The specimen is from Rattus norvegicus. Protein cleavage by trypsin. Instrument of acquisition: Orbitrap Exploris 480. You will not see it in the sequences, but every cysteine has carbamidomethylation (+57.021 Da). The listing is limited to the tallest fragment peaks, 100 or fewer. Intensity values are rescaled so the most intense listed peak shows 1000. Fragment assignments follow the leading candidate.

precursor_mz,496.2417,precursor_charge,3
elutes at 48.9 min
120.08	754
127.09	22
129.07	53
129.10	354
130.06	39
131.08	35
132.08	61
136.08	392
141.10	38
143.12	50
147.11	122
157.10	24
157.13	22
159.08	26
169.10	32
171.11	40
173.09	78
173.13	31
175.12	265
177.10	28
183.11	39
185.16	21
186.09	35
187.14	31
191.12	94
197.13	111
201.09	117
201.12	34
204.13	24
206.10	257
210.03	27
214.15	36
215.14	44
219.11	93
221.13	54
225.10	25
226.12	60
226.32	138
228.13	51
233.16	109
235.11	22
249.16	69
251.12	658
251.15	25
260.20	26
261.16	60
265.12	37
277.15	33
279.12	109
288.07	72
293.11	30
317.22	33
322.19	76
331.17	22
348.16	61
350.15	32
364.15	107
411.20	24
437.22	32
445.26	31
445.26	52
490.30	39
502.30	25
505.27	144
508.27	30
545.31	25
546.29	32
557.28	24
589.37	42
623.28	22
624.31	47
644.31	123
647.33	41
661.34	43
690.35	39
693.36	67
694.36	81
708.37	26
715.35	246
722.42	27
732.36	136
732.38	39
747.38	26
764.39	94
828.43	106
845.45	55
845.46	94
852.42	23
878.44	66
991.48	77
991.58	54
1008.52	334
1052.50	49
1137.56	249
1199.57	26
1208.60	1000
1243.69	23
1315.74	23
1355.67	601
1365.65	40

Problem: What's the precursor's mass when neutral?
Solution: Take the m/z, subtract 1.00728, multiply what remains by 3, and you get 1485.703 Da.

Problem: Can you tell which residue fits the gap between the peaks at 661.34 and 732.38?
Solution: The separation is 71.04, consistent with alanine (A) at residue mass 71.04.

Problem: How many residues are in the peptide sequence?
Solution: Its length is 12 residues.

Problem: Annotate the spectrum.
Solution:
175.12 → y1 +R
445.26 → y3 +NR
661.34 → y5 +SE
331.17 → y5 2+
732.38 → y6 +A
845.46 → y7 +L
1008.52 → y8 +Y
1137.56 → y9 +E
1208.60 → y10 +A
1355.67 → y11 +F
279.12 → b2 +MF
350.15 → b3 +A
557.28 → y4-NH3
644.31 → y5-NH3
715.35 → y6-NH3
828.43 → y7-NH3
251.12 → a2
131.08 → int. AS-CO
159.08 → int. AS
173.09 → int. AE-CO
191.12 → int. FA-CO
201.09 → int. AE
219.11 → int. FA
249.16 → int. YL-CO
265.12 → int. EY-CO
277.15 → int. YL
293.11 → int. EY
348.16 → int. FAE
364.15 → int. AEY
120.08 → imm F
136.08 → imm Y

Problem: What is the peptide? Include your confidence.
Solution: MFAEYLASENRR
ID confidence: 0.99
Competing matches: nothing close

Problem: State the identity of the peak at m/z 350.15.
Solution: Ion: b3. m/z: 350.15. Corresponds to the first 3 residues (MFA), charge 1+.

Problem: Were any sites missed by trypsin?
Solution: 1 found, after R11.

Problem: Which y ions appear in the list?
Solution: y1, y3, y5, y6, y7, y8, y9, y10 and y11.

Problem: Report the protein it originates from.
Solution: Coatomer subunit epsilon (Cope, A6KA59), residues 86 to 97; the same sequence is also encoded elsewhere (other genes: 1).